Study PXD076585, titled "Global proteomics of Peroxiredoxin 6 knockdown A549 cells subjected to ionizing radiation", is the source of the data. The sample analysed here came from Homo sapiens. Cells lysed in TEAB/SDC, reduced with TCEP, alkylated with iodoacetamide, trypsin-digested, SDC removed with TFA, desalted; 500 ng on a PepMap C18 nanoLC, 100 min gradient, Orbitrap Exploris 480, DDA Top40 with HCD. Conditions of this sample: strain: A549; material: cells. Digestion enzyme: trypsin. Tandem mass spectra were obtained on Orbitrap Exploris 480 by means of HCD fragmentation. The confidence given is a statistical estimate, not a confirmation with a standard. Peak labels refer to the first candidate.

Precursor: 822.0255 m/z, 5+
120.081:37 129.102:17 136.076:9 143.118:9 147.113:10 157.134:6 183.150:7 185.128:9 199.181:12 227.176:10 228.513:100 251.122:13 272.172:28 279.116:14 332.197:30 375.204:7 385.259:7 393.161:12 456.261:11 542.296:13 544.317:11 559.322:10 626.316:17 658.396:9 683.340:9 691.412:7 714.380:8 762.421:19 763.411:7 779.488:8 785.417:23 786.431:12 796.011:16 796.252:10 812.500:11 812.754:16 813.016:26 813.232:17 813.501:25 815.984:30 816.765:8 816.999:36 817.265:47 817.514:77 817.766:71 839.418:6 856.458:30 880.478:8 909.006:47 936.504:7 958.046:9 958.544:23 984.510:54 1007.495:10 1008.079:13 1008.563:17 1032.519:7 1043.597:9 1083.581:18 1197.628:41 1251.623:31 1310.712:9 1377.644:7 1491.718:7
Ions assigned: 136.076 immonium Y, 199.181 a2, 227.176 b2, 272.172 y2, 544.317 y15^3, 815.984 y15^2, 909.006 y17^2, 958.544 y18^2, 1008.079 y19^2, 1043.597 y20^2, 1377.644 b12
Candidate sequences:
  ILTVEDHYYEGGIGEAVSSAVVGEPGITVTHLAVN(deam)RVPR - low